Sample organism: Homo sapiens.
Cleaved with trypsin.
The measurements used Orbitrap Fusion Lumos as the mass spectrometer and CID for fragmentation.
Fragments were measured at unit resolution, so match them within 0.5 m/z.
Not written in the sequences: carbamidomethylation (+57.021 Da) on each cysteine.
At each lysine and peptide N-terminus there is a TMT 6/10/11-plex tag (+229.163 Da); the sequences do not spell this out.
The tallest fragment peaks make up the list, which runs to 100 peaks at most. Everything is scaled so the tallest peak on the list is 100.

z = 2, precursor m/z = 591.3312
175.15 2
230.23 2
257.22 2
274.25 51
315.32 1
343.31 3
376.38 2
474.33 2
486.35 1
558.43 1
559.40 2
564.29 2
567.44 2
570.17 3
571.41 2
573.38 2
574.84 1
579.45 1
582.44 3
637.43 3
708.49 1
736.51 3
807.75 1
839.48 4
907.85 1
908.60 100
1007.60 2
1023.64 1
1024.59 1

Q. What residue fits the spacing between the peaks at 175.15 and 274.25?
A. Here the gap is 99.10, a match for valine (V) with its residue mass of 99.07.

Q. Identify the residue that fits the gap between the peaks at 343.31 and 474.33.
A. The gap equals 131.02 and corresponds to methionine (M), which has a residue mass of 131.04.

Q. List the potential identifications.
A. IMYVGDVR (99%)

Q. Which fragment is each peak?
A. {"y1": 175.15, "y2": 274.25, "y7": 839.48, "b1": 343.31, "b2": 474.33, "b3": 637.43, "b4": 736.51, "b6": 908.60, "b7": 1007.60, "y2-NH3": 257.22, "a1": 315.32, "parent-H2O++": 582.44}

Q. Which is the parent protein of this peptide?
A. DNA (cytosine-5)-methyltransferase 3A (DNMT3A, Q9Y6K1), residues 681 to 688.